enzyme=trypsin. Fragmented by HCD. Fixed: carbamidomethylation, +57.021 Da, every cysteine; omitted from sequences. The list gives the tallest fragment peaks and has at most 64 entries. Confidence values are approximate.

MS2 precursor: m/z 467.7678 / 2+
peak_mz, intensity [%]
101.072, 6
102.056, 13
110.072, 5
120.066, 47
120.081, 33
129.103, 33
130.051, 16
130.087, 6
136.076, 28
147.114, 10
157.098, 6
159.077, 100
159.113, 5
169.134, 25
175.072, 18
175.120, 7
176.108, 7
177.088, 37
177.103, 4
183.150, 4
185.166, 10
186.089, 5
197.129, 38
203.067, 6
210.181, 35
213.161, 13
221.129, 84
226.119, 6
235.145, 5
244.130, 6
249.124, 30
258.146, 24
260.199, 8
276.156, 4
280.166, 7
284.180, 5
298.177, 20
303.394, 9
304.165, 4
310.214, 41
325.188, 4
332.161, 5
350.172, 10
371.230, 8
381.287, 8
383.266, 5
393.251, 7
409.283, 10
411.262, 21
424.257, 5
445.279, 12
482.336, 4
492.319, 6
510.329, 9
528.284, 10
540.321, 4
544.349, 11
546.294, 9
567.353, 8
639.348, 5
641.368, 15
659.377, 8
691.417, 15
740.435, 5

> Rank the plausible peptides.
TFTPVLVGT, secure

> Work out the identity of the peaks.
{"120.066": "y1", "177.088": "y2", "276.156": "y3", "249.124": "b2", "350.172": "b3", "546.294": "b5", "659.377": "b6", "102.056": "y1-H2O", "159.077": "y2-H2O", "258.146": "y3-H2O", "371.230": "y4-H2O", "567.353": "y6-H2O", "332.161": "b3-H2O", "528.284": "b5-H2O", "641.368": "b6-H2O", "740.435": "b7-H2O", "221.129": "a2", "129.103": "internal VG-CO", "157.098": "internal VG", "169.134": "internal PV-CO", "185.166": "internal VL-CO", "197.129": "internal PV", "213.161": "internal VL", "280.166": "internal TPV-H2O", "298.177": "internal TPV", "310.214": "internal PVL", "409.283": "internal PVLV", "411.262": "internal TPVL", "120.081": "imm F"}

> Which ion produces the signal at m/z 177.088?
m/z 177.088, ion y2, the last 2 residues (GT), charge 1+.